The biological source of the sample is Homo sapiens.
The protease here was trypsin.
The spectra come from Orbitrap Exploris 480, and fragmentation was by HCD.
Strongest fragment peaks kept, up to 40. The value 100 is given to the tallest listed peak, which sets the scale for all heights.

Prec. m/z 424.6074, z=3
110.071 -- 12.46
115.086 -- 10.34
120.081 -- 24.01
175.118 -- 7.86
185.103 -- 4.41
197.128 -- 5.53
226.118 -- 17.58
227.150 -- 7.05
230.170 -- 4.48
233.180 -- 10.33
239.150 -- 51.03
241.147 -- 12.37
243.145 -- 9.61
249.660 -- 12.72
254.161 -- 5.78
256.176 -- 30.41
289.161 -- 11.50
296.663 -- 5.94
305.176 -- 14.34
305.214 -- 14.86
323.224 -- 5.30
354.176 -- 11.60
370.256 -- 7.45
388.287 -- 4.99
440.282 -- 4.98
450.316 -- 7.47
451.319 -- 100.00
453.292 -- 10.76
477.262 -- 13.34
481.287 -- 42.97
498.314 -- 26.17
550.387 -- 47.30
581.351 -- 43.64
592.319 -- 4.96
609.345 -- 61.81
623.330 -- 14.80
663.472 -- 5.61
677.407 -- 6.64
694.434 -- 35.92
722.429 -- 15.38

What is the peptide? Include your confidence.
VRPQQLVK[+304.2071] (confident, 99%)

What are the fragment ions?
y1 451.32, y2 550.39, y3 663.47, b2 256.18, b4 481.29, b4++ 241.15, b5 609.35, b5++ 305.18, b6 722.43, b2-NH3 239.15, b2-NH3++ 120.08, b5-NH3 592.32, b5-NH3++ 296.66, a4 453.29, a5 581.35, a6 694.43, int. PQ 226.12, int. RP 254.16, int. PQQ 354.18, tag ion 305.21

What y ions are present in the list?
y1, y2 and y3.

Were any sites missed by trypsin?
No, none.

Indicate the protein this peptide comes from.
Inter-alpha-trypsin inhibitor heavy chain H4 (ITIH4, Q14624), residues 163 to 170 (not unique: other genes encoding it, 1).

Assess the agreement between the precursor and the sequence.
Computed m/z 424.6088, giving -3.3 ppm error.